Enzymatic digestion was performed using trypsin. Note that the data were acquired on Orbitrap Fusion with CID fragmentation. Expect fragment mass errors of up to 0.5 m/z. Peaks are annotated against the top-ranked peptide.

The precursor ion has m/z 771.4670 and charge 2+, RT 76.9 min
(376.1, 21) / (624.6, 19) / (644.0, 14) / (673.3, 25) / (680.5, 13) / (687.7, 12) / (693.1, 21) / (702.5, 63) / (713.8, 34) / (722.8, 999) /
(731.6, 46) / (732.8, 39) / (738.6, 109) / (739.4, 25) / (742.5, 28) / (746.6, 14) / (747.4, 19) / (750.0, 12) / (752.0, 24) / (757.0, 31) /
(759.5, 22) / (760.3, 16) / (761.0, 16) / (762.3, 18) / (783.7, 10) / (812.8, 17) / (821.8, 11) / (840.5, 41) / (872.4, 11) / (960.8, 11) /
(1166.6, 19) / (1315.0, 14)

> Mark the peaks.
376.1 is y1, 673.3 is y4, 702.5 is b2, 722.8 is parent-H3PO4^2, 742.5 is y5-H3PO4, 840.5 is y5, 1166.6 is b6

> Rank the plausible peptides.
#1 (tmt)-K(tmt)DS(ph)LAIK(tmt), probability 90%

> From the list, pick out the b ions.
b2 and b6.

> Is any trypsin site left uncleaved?
Yes; the enzyme missed 1, after K1.

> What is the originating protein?
Phosphatase and actin regulator 1 (Phactr1, Q2M3X8), residues 421 to 427 (not unique: other genes encoding it, 1).

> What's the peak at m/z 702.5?
Assignment for m/z 702.5: b2, i.e. the first 2 residues (KD), charge 1+.